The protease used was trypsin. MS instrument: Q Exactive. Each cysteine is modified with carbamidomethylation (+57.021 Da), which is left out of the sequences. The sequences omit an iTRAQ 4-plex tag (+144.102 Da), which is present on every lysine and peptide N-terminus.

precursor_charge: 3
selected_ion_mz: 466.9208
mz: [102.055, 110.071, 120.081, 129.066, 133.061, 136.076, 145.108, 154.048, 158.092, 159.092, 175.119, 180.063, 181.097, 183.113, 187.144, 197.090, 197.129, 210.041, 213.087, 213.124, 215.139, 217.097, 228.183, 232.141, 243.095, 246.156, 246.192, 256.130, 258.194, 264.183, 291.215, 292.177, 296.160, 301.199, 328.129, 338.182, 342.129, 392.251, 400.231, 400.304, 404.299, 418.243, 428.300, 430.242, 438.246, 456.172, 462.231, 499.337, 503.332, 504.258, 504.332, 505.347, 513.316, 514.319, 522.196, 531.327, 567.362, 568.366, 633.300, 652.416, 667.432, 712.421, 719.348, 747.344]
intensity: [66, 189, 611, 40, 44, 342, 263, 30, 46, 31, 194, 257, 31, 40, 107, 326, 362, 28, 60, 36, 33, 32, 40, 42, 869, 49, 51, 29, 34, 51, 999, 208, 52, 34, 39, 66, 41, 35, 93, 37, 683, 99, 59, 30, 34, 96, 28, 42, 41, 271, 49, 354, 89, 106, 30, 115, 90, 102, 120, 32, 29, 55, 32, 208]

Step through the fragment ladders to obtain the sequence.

The 3+ precursor at m/z 466.9208 corresponds to a neutral mass of 1397.741 Da.

The y-ion series, read from the C-terminus, with a start of 19.018 (water plus a proton):
y1 291.215: +272.197 = K(+144.10)
y2 404.299: +113.084 = L/I
y3 505.347: +101.048 = T
y4 652.416: +147.069 = F
From the end of the y ladder to the whole peptide (MH+): 746.33 = a gap, not read here

b series, N-terminal end first, starting from the mass of a proton (1.007):
b1 292.177: +291.170 = F with the terminal +144.10
b3 504.258: +212.081 = maybe D + P; order not shown
b4 633.300: +129.042 = E
b5 747.344: +114.044 = N

Sequence with mass gaps: F[212.081 Da]ENFTLK. L stands for leucine or isoleucine, which have the same mass.

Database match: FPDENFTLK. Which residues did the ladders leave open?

212.081 = PD (calculated 212.080)
The whole peptide comes to 1397.743 Da, against 1397.741 measured.

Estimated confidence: secure
Fragment assignments: 291.215 is y1 | 404.299 is y2 | 120.081 is immonium F | 197.129 is TL-18 internal | 505.347 is y3 | 504.258 is b3 | 145.108 is whole tag | 292.177 is b1 | 747.344 is b5 | 633.300 is b4 | 187.144 is TL-28 internal | 456.172 is PDEN internal | 102.055 is immonium E | 213.087 is PD internal | 264.183 is a1 | 342.129 is PDE internal | 215.139 is TL internal | 719.348 is a5 | 652.416 is y4